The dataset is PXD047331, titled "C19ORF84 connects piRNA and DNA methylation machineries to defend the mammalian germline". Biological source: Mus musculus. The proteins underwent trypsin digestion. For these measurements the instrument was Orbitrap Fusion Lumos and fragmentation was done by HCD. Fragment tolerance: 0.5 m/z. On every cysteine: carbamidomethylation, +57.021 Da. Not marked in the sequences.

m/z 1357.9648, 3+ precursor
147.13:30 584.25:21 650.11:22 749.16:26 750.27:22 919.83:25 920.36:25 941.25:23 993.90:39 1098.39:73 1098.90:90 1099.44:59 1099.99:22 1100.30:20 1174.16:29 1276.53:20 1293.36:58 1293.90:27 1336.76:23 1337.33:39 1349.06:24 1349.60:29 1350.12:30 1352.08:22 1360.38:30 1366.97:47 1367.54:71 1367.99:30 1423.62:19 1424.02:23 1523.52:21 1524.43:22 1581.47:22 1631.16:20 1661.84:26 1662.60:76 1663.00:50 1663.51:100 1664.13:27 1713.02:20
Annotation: [(147.13, "y1"), (920.36, "y16++"), (993.90, "y17++"), (1098.90, "y19++"), (1293.36, "y22++"), (1366.97, "y23++"), (1423.62, "y24++"), (1523.52, "y26++"), (1662.60, "y28++"), (1276.53, "y32+++"), (650.11, "b6"), (749.16, "b7"), (1360.38, "b24++"), (1336.76, "y11-NH3"), (1352.08, "p-H2O+++")]
Peptide: TSGQM[Oxidation]EVYDAELFNM[Oxidation]QPLFADDAIEREPPLENQNK - highly likely, 90%
Mods: oxidation on M5 and oxidation on M15
Explained intensity: 39%
Bonds covered: 12 of 34
Order not fixed by the main ion series: T1-G3, Q4-E6, Y8-D9, A10-E11, N14-Q16, P17-L18, A20-I24, E25-N34